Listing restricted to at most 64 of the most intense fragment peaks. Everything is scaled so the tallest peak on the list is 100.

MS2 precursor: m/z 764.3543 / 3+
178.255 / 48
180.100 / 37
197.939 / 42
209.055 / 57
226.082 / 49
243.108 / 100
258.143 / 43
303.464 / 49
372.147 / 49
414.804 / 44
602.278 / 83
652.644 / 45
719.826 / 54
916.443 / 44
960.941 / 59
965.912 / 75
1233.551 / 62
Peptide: NQEAMNSAVLTSDEKAPDDQK, probability 0.60
Fragment annotation: y5 at 602.28; y11 at 1233.55; b2 at 243.11; b3 at 372.15; y2-NH3 at 258.14; b2-NH3 at 226.08

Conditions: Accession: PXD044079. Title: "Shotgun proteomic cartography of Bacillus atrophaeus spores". The sample was obtained from Bacillus atrophaeus ATCC 9372. The digesting enzyme was trypsin. Instrument = Q Exactive HF.